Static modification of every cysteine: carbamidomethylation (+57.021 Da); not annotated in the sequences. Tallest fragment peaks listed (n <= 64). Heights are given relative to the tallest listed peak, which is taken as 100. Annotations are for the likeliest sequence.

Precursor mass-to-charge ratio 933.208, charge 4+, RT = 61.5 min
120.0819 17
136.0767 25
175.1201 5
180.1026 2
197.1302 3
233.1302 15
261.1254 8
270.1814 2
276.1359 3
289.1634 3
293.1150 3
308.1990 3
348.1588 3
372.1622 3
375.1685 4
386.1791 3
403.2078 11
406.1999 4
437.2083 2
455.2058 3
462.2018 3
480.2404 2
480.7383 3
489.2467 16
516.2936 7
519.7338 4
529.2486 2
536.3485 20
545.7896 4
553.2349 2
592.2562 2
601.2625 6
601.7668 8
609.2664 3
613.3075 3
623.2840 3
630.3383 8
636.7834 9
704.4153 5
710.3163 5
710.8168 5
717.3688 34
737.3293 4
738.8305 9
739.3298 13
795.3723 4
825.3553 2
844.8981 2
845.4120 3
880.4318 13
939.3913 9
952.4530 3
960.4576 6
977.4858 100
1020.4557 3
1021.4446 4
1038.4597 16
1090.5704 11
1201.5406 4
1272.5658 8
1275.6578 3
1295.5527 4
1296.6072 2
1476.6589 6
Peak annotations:
- y1, 175.1201
- y2, 289.1634
- y3, 403.2078
- y4, 516.2936
- y5, 630.3383
- y6, 717.3688
- y7, 880.4318
- y8, 977.4858
- y8²⁺, 489.2467
- y9, 1090.5704
- y9²⁺, 545.7896
- y11, 1275.6578
- b3, 375.1685
- b4, 462.2018
- b5, 609.2664
- b6, 737.3293
- b8, 939.3913
- b9, 1038.4597
- b11, 1272.5658
- b13, 1476.6589
- y3-NH3, 386.1791
- y5-NH3, 613.3075
- y8-NH3, 960.4576
- y8-H2O²⁺, 480.2404
- y8-NH3²⁺, 480.7383
- b9-H2O, 1020.4557
- internal PY-CO, 233.1302
- internal PY, 261.1254
- internal GIV, 270.1814
- internal FQ, 276.1359
- internal YE, 293.1150
- internal PYS, 348.1588
- internal LYE, 406.1999
- internal YELM(+15.99), 553.2349
- internal PYSFQ, 623.2840
- internal PYSFQS, 710.3163
- immonium F, 120.0819
- immonium Y, 136.0767
Matches:
1. NPYSFQSDVYAFGIVLYELM(+15.99)TGQLPYSNINNR: very high
PTMs: oxidation on M20 | Matched intensity: 75% | Taxon: Homo sapiens | Neutral mass: 3728.803 Da | Order not fixed by the main ion series: N1-Y3, S7-D8, Y10-A11, F12-G13, I14-T21, G22-Q23

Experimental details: The sample analysed here came from Homo sapiens. The digest was prepared with trypsin. Fragmentation | HCD.